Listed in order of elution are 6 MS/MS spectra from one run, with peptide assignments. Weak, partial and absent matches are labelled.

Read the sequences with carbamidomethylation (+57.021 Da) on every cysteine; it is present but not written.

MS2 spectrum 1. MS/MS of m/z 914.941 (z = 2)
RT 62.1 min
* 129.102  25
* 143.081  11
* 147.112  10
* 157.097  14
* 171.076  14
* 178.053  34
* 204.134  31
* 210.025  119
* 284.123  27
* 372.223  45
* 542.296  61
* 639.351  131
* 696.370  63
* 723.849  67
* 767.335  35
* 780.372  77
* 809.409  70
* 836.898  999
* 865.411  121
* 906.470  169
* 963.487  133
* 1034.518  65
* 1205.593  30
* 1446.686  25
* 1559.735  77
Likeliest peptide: VGP[Oxidation]P[Oxidation]GPSGNAGPP[Oxidation]GPP[Oxidation]GPAGK
Confidence: medium, 75%
Peak annotations: 147.112 = y(1)+ | 204.134 = y(2)+ | 372.223 = y(4)+ | 542.296 = y(6)+ | 639.351 = y(7)+ | 696.370 = y(8)+ | 809.409 = y(9)+ | 906.470 = y(10)+ | 963.487 = y(11)+ | 1034.518 = y(12)+ | 1205.593 = y(14)+ | 1446.686 = y(17)+ | 723.849 = y(17)++ | 1559.735 = y(18)+ | 780.372 = y(18)++ | 836.898 = y(19)++ | 865.411 = y(20)++ | 157.097 = b(2)+ | 129.102 = a(2)+ | 143.081 = int. GP[Oxidation]-CO | 171.076 = int. GP[Oxidation] | 284.123 = int. GP[Oxidation]P[Oxidation]

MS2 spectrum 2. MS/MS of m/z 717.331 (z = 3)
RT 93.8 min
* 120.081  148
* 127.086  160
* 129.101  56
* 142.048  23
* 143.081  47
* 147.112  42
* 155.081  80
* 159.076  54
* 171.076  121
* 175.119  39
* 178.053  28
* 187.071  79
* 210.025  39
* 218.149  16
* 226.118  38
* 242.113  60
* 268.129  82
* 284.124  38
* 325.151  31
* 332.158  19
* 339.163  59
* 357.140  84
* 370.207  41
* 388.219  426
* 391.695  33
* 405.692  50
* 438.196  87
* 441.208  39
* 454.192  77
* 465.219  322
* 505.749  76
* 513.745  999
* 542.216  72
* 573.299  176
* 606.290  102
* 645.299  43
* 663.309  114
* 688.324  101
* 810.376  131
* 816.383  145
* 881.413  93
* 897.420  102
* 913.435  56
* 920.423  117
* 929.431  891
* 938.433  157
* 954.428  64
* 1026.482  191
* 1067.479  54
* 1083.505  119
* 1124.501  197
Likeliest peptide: GEP[Oxidation]GPP[Oxidation]GPAGFAGPP[Oxidation]GADGQP[Oxidation]GAK
Confidence: medium, 65%
Peak annotations: 147.112 = y(1)+ | 218.149 = y(2)+ | 388.219 = y(4)+ | 573.299 = y(6)+ | 688.324 = y(7)+ | 816.383 = y(9)+ | 929.431 = y(10)+ | 465.219 = y(10)++ | 1026.482 = y(11)+ | 513.745 = y(11)++ | 1083.505 = y(12)+ | 897.420 = y(20)++ | 187.071 = b(2)+ | 357.140 = b(4)+ | 454.192 = b(5)+ | 1067.479 = b(12)+ | 1124.501 = b(13)+ | 129.101 = y(1)-H2O+ | 370.207 = y(4)-H2O+ | 159.076 = a(2)+ | 127.086 = int. GP-CO | 143.081 = int. P[Oxidation]G-CO | 155.081 = int. GP | 171.076 = int. P[Oxidation]G | 226.118 = int. GPA | 242.113 = int. QP[Oxidation] | 268.129 = int. P[Oxidation]GP | 325.151 = int. GPP[Oxidation]G | 339.163 = int. P[Oxidation]GPA | 438.196 = int. P[Oxidation]GPP[Oxidation]G | 542.216 = int. P[Oxidation]GADGQ | 120.081 = immonium F

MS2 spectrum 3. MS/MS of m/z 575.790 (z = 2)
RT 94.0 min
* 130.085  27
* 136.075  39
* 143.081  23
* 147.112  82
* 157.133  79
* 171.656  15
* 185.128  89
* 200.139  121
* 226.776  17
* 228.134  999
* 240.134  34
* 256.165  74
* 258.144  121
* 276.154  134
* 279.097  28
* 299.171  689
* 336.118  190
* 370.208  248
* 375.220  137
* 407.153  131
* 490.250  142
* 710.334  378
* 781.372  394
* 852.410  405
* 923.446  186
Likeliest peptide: [Carbamyl]-ALAAAGYDVEK
Confidence: fairly high, 90%
Chemical formula: C50H79N13O18
Peak annotations: 147.112 = y(1)+ | 276.154 = y(2)+ | 375.220 = y(3)+ | 490.250 = y(4)+ | 710.334 = y(6)+ | 781.372 = y(7)+ | 852.410 = y(8)+ | 923.446 = y(9)+ | 228.134 = b(2)+ | 299.171 = b(3)+ | 370.208 = b(4)+ | 130.085 = y(1)-NH3+ | 258.144 = y(2)-H2O+ | 200.139 = a(2)+ | 143.081 = int. AA | 157.133 = int. LA-CO | 185.128 = int. LA | 256.165 = int. LAA | 279.097 = int. YD | 336.118 = int. GYD | 407.153 = int. AGYD | 136.075 = immonium Y

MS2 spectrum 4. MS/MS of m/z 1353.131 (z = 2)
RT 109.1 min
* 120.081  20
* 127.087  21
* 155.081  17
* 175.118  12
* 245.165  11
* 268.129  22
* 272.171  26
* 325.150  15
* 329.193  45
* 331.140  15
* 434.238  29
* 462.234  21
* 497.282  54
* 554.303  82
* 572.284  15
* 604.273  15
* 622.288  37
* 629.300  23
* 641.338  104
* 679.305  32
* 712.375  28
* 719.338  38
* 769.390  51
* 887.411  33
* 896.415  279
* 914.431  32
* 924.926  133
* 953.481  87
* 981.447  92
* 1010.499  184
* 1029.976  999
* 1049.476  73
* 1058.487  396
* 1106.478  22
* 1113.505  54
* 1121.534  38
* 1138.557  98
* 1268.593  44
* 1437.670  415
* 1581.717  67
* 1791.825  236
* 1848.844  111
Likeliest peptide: GFSGLQGPP[Oxidation]GPP[Oxidation]GSP[Oxidation]GEQGPSGASGPAGPR
Confidence: medium, 70%
Peak annotations: 175.118 = y(1)+ | 272.171 = y(2)+ | 329.193 = y(3)+ | 497.282 = y(5)+ | 554.303 = y(6)+ | 641.338 = y(7)+ | 712.375 = y(8)+ | 769.390 = y(9)+ | 953.481 = y(11)+ | 1010.499 = y(12)+ | 1138.557 = y(13)+ | 1437.670 = y(16)+ | 719.338 = y(16)++ | 1581.717 = y(18)+ | 1791.825 = y(20)+ | 896.415 = y(20)++ | 1848.844 = y(21)+ | 924.926 = y(21)++ | 981.447 = y(22)++ | 1029.976 = y(23)++ | 1058.487 = y(24)++ | 462.234 = b(5)+ | 914.431 = b(10)+ | 1268.593 = b(14)+ | 1121.534 = y(13)-NH3+ | 887.411 = y(20)-H2O++ | 1049.476 = y(24)-H2O++ | 1113.505 = y(25)-H2O++ | 331.140 = b(4)-H2O+ | 572.284 = b(6)-H2O+ | 629.300 = b(7)-H2O+ | 434.238 = a(5)+ | 127.087 = int. GP-CO | 155.081 = int. GP | 268.129 = int. GPP[Oxidation] | 325.150 = int. GPP[Oxidation]G | 120.081 = immonium F

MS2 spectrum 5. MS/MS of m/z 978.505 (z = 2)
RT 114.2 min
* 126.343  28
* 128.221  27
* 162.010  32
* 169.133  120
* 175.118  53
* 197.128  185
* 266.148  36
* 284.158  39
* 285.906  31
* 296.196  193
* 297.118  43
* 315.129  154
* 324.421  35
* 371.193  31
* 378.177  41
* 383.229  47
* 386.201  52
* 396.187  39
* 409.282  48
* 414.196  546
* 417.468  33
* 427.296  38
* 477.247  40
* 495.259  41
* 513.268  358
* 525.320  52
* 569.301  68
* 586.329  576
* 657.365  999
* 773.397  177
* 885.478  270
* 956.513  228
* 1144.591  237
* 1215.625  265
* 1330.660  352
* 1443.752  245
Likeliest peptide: [Carbamyl]-SSPVVIDASTAIDAPSNLR
Confidence: fairly high, 90%
Chemical formula: C82H138N24O31
From protein: Fibronectin (FN1, P02751)
Peak annotations: 175.118 = y(1)+ | 586.329 = y(5)+ | 657.365 = y(6)+ | 885.478 = y(8)+ | 956.513 = y(9)+ | 1144.591 = y(11)+ | 1215.625 = y(12)+ | 1330.660 = y(13)+ | 1443.752 = y(14)+ | 315.129 = b(3)+ | 414.196 = b(4)+ | 513.268 = b(5)+ | 569.301 = y(5)-NH3+ | 297.118 = b(3)-H2O+ | 396.187 = b(4)-H2O+ | 495.259 = b(5)-H2O+ | 386.201 = a(4)+ | 169.133 = int. PV-CO | 197.128 = int. PV | 266.148 = int. SPV-H2O | 284.158 = int. SPV | 296.196 = int. PVV | 371.193 = int. AIDA | 383.229 = int. SPVV | 409.282 = int. PVVI

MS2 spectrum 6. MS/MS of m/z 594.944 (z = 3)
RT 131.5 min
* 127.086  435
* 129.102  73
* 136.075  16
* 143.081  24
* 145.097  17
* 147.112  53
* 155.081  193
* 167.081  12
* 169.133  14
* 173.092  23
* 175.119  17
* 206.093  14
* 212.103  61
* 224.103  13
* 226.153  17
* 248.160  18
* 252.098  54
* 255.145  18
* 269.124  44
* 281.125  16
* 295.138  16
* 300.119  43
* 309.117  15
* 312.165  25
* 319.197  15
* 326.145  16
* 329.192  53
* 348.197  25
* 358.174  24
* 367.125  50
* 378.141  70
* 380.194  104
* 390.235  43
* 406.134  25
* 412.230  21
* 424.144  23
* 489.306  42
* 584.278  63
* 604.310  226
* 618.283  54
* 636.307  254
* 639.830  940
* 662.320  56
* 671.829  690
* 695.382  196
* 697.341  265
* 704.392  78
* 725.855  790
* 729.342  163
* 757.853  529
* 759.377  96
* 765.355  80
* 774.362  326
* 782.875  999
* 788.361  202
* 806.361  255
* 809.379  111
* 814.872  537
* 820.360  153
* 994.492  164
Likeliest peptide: GPNGDAGRP[Oxidation]GEP[Oxidation]GLM[Oxidation]GPR
Confidence: low, 40%
Peak annotations: 175.119 = y(1)+ | 329.192 = y(3)+ | 759.377 = y(7)+ | 380.194 = y(7)++ | 636.307 = y(12)++ | 671.829 = y(13)++ | 729.342 = y(14)++ | 757.853 = y(15)++ | 814.872 = y(16)++ | 155.081 = b(2)+ | 269.124 = b(3)+ | 326.145 = b(4)+ | 255.145 = y(2)-NH3+ | 312.165 = y(3)-NH3+ | 412.230 = y(4)-CH4SO+ | 695.382 = y(7)-CH4SO+ | 348.197 = y(7)-CH4SO++ | 994.492 = y(10)-CH4SO+ | 604.310 = y(12)-CH4SO++ | 639.830 = y(13)-CH4SO++ | 697.341 = y(14)-CH4SO++ | 725.855 = y(15)-CH4SO++ | 782.875 = y(16)-CH4SO++ | 806.361 = y(16)-NH3++ | 252.098 = b(3)-NH3+ | 309.117 = b(4)-NH3+ | 424.144 = b(5)-NH3+ | 820.360 = b(9)-H2O+ | 127.086 = a(2)+ | 212.103 = int. PN | 300.119 = int. P[Oxidation]GE

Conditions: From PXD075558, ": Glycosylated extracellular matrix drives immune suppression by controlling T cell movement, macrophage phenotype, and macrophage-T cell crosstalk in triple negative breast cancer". The sample analysed here came from Homo sapiens. The digest was prepared with trypsin. MS used: Q Exactive.